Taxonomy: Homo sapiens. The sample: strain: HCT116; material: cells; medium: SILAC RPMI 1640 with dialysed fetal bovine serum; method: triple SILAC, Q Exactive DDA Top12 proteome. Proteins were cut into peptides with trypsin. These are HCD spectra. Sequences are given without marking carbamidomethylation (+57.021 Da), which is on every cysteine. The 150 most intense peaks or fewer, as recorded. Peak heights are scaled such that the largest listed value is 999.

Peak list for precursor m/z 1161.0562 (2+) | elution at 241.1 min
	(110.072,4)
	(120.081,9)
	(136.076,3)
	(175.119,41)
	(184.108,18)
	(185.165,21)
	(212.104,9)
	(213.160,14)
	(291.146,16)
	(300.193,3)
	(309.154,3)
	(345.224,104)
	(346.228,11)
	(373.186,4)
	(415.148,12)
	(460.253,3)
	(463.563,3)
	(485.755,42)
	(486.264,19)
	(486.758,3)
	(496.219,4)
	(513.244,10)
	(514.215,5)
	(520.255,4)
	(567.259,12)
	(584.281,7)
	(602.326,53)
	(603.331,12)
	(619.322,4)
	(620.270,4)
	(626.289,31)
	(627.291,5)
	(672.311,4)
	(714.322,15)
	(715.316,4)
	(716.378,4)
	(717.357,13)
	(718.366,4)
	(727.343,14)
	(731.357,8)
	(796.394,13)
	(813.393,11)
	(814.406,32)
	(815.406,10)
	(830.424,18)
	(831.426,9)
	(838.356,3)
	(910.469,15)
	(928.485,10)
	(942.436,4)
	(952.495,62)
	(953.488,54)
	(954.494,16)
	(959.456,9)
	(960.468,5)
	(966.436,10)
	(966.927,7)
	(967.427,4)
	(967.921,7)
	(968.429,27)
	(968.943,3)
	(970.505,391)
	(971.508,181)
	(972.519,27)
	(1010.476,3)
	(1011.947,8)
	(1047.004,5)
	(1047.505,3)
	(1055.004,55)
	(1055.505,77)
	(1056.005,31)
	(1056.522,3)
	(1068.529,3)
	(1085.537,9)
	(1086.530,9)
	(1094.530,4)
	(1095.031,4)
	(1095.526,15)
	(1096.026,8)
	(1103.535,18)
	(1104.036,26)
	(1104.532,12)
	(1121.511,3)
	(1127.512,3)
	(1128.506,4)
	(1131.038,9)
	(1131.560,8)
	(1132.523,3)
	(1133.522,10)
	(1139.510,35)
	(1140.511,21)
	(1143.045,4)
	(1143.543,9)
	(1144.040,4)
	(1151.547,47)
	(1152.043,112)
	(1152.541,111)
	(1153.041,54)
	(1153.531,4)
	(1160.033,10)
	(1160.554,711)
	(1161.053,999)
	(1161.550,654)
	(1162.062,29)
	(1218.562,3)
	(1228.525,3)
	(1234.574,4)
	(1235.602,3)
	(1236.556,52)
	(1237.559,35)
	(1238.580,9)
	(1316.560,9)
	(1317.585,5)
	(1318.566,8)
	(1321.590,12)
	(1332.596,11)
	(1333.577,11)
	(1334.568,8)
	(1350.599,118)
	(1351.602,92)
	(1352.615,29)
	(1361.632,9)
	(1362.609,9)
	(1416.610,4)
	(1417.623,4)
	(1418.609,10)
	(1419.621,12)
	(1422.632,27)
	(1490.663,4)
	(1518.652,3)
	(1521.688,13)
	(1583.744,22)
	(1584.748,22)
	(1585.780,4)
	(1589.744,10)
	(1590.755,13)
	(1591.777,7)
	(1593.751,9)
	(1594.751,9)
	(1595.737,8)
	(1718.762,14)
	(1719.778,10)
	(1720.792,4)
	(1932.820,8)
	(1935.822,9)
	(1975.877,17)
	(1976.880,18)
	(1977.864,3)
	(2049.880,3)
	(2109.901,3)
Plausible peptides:
  NPPGFAFVEFEDPRDAADAVR picked at isotope +1	fairly high, 90%
Mods: none
Share of listed intensity explained: 83%
Source protein: Serine/arginine-rich splicing factor 3 (SRSF3, P84103)
Precursor neutral mass: 2320.098 Da (M+1 peak)
Order taken from the database: G4-F5, F10-E11, P13-R14, A19-V20
Marked peaks:
F immonium: 120.081
y(1): 175.119
a(2): 184.108
b(2): 212.104
b(3)-H2O: 291.146
b(3): 309.154
y(3): 345.224
y(3) isotope: 346.228
PGFA internal: 373.186
y(4): 460.253
b(5)-NH3: 496.219
b(5): 513.244
PGFAF internal: 520.255
b(6)-NH3: 567.259
b(6): 584.281
y(6): 602.326
y(6) isotope: 603.331
PGFAFV internal: 619.322
PRDAAD internal: 626.289
PRDAAD internal isotope: 627.291
y(12)-H2O++: 672.311
b(7)-NH3: 714.322
y(7): 717.357
y(7) isotope: 718.366
b(7): 731.357
b(8)-NH3: 813.393
b(8): 830.424
b(8) isotope: 831.426
b(9)-NH3: 942.436
y(9)-H2O: 952.495
b(9): 959.456
b(9) isotope: 960.468
y(9): 970.505
y(9) isotope: 971.508
y(9) 2nd isotope: 972.519
y(19)++: 1055.004
y(19)++ isotope: 1055.505
y(19)++ 2nd isotope: 1056.005
y(10): 1085.537
y(20)-H2O++: 1094.530
y(20)-H2O++ isotope: 1095.031
y(20)++: 1103.535
y(20)++ isotope: 1104.036
y(20)++ 2nd isotope: 1104.532
parent-H2O++: 1151.547
parent-NH3++: 1152.043
parent-NH3++ isotope: 1152.541
parent-NH3++ 2nd isotope: 1153.041
parent++: 1160.554
parent++ isotope: 1161.053
parent++ 2nd isotope: 1161.550
parent++ 3rd isotope: 1162.062
b(11)-NH3: 1218.562
b(12)-H2O: 1332.596
b(12)-NH3: 1333.577
b(12): 1350.599
b(12) isotope: 1351.602
b(12) 2nd isotope: 1352.615
y(12): 1361.632
y(13): 1490.663
y(14): 1589.744
y(14) isotope: 1590.755
b(15): 1718.762
b(15) isotope: 1719.778
b(15) 2nd isotope: 1720.792
b(18): 1975.877
b(18) isotope: 1976.880